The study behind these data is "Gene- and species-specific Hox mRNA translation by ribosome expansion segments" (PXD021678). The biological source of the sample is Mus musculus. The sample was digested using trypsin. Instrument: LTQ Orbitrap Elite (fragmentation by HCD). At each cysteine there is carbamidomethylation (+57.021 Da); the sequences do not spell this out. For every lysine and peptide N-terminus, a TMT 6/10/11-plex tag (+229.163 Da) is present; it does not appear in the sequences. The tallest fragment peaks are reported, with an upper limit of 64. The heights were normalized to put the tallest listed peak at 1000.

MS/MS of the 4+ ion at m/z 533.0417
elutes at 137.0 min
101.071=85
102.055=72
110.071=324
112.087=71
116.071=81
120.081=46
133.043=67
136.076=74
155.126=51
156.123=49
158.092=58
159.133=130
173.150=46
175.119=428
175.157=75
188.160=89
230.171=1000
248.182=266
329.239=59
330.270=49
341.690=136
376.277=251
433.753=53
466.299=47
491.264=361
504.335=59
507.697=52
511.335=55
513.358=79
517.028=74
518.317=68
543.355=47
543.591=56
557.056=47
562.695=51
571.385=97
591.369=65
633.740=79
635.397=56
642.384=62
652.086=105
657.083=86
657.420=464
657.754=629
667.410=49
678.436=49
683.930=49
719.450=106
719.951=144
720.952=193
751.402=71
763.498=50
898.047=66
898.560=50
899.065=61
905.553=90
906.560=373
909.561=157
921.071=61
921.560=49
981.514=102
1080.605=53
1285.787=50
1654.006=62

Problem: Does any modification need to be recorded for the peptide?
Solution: Modifications to report: none.

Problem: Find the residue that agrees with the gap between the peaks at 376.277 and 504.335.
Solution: Here the gap is 128.058, a match for glutamine (Q) with its residue mass of 128.059.

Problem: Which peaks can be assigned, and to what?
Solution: y1 +K at 376.277; y2 +Q at 504.335; y3 +S at 591.369; y4 +C at 751.402; b1 +V at 329.239; b2 +H at 466.299; b4(2+) +ES at 341.690; b6(2+) +LA at 433.753; b7 +D at 981.514; b7(2+) at 491.264; b8 +V at 1080.605; imm Q at 101.071; imm E at 102.055; imm H at 110.071; imm C(cam) at 133.043; tag ion at 230.171

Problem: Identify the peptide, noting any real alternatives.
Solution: VHESLADVQAVCSQK
Match probability: 0.99
Lower-ranked matches: none in contention

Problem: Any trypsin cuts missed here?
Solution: The peptide contains none.

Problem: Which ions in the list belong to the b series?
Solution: b1, b2, b4, b6, b7 and b8.